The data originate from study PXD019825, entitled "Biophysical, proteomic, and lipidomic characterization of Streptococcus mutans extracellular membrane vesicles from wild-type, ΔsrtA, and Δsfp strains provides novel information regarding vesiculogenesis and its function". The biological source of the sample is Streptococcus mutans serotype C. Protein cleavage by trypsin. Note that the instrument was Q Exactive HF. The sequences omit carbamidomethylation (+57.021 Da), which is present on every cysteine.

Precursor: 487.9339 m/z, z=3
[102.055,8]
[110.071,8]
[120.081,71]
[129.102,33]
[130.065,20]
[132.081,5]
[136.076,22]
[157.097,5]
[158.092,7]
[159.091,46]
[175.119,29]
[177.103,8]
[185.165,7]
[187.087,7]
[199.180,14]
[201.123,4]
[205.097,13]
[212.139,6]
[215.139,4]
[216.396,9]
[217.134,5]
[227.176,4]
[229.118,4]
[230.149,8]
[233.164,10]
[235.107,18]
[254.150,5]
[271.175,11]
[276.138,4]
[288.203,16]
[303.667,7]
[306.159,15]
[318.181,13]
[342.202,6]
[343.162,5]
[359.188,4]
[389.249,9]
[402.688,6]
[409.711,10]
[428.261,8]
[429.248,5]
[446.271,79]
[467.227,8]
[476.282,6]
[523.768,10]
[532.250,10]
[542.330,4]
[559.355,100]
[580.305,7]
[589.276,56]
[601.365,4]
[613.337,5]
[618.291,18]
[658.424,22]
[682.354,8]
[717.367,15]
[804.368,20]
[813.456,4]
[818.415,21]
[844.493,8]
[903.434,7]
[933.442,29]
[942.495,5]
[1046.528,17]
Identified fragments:
y1+: 175.119
y2+: 288.203
y3+: 389.249
y4+: 446.271
y5+: 559.355
y6+: 658.424
b2+: 276.138
b5+: 618.291
b6+: 804.368
b6++: 402.688
b7+: 903.434
y1-NH3+: 158.092
y2-NH3+: 271.175
y4-H2O+: 428.261
y4-NH3+: 429.248
y5-NH3+: 542.330
b2-CH4SO+: 212.139
internal-VE-CO: 201.123
internal-TL: 215.139
internal-VE: 229.118
internal-NVE: 343.162
E immonium: 102.055
W immonium: 159.091
Rank 1: M(ox)KNVEWVIGTLR
Confidence: 98%
Modifications: oxidation on M1 | Calculated monoisotopic mass: 1460.7810 Da | Precursor mass error: -0.8 ppm | Explained intensity: 44% | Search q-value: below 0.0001 | Protein: NAD(P)H-dependent oxidoreductase (IGS65_002795, A0AAX1K3Y3) | Residues: 300-311 | Organism: Streptococcus mutans | Observed mass: 1460.780 Da
Likely also present: VGFLLDTKGPEMR, charge 3, m/z 488.26; its peaks: b2+ 157.097, y2+ 306.159, y4+ 532.250, y5+ 589.276, y6+ 717.367, y7+ 818.415, y8+ 933.442, y9+ 1046.528